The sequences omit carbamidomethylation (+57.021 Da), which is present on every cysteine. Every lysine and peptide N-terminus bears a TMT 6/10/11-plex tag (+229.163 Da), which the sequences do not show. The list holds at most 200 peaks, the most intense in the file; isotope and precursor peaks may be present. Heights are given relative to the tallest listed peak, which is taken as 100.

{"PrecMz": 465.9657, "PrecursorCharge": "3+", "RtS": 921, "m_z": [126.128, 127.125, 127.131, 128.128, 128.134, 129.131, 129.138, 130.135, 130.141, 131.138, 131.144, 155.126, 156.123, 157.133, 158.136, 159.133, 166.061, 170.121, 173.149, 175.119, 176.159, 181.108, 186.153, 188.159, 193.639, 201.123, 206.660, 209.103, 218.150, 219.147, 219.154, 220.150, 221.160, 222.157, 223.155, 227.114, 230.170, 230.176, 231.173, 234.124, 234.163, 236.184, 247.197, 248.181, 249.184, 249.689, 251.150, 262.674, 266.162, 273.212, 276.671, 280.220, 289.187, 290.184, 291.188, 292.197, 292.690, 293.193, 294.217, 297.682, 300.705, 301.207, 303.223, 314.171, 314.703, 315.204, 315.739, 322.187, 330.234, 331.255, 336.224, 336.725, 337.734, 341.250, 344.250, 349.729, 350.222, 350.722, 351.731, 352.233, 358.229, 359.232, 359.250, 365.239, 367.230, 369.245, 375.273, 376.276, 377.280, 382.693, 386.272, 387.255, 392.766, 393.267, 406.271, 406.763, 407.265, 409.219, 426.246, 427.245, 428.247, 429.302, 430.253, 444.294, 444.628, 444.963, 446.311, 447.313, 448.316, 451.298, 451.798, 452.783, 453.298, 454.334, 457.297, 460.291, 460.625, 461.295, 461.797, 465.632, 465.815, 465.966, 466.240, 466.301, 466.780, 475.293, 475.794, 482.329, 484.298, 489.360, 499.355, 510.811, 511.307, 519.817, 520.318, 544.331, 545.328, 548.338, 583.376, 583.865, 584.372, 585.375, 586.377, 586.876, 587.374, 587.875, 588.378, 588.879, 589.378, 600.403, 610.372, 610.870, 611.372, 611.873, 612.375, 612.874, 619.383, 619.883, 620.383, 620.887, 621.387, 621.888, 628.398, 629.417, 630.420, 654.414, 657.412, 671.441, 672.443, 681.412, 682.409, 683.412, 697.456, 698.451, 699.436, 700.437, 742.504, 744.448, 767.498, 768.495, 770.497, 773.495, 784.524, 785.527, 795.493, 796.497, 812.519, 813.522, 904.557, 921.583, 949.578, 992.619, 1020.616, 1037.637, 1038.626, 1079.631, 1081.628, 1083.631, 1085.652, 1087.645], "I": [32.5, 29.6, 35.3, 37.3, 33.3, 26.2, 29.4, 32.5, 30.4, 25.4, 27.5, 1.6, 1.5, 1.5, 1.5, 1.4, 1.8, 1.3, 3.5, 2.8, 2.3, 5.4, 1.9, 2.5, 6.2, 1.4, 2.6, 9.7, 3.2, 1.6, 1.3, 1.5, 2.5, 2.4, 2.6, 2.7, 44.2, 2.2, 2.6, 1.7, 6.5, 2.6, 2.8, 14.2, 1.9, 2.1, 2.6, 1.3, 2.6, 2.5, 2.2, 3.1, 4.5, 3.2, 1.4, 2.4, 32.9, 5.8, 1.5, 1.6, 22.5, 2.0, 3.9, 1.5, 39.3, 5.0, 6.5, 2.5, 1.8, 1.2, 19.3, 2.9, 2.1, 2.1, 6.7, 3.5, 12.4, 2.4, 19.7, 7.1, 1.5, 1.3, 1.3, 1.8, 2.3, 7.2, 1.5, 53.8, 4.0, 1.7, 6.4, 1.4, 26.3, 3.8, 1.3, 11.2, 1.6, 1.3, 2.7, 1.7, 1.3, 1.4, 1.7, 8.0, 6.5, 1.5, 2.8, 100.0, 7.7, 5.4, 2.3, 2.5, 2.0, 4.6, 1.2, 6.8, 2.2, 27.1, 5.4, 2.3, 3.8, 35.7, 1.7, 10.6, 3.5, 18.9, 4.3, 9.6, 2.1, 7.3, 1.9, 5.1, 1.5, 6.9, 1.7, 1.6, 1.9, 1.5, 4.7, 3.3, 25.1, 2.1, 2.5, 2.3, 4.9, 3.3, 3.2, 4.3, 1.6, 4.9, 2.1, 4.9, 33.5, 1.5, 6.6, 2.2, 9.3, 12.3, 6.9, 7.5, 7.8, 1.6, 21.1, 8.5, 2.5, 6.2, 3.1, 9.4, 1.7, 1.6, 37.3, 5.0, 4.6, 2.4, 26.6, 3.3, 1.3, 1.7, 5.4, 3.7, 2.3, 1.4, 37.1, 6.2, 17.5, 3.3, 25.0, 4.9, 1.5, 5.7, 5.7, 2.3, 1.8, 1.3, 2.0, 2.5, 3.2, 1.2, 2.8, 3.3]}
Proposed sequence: RIEALHAK
ID confidence: near certain
Modified residues: only the fixed ones
Formula: C57[13C]8H112N16[15N]2O15
Mass error: -0.8 ppm
Intensity explained: 68%
Bonds covered: 7 of 7
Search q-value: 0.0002
Residues the ladder does not order: none
Peak annotations: 126.128: reporter ion, 127.125: reporter ion, 127.131: reporter ion, 128.128: reporter ion, 128.134: reporter ion, 129.131: reporter ion, 129.138: reporter ion, 130.135: reporter ion, 130.141: reporter ion, 131.138: reporter ion, 131.144: reporter ion, 181.108: internal HA-28, 193.639: b1^2, 209.103: internal HA, 223.155: internal LH-28, 230.170: tag ion, 231.173: tag ion+i, 251.150: internal LH, 292.690: y3^2, 293.193: y3^2+i, 314.171: internal IEA, 314.703: b3^2, 315.204: b3^2+i, 322.187: internal ALH, 350.222: b4^2, 350.722: b4^2+i, 359.250: y1-17, 376.276: y1, 377.280: y1+i, 386.272: b1, 406.763: b5^2, 407.265: b5^2+i, 429.302: y2-18, 447.313: y2, 448.316: y2+i, 460.291: precursor-17^3, 460.625: precursor-17^3+i, 465.966: precursor^3, 466.301: precursor^3+i, 475.293: b6^2, 475.794: b6^2+i, 482.329: b2-17, 499.355: b2, 510.811: b7^2, 584.372: y3, 585.375: y3+i, 600.403: a3, 611.372: b3-17, 612.375: b3-17+i, 628.398: b3, 671.441: a4, 672.443: a4+i, 682.409: b4-17, 683.412: b4-17+i, 697.456: y4, 699.436: b4, 700.437: b4+i, 784.524: a5, 785.527: a5+i, 795.493: b5-17, 796.497: b5-17+i, 812.519: b5, 813.522: b5+i, 921.583: a6, 949.578: b6, 992.619: a7, 1020.616: b7

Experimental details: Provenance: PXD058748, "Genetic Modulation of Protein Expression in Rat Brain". The sample was prepared from Rattus norvegicus. Experimental condition: material: whole brain. Proteolysis was carried out with trypsin. Instrument: Orbitrap Fusion; fragmentation: HCD.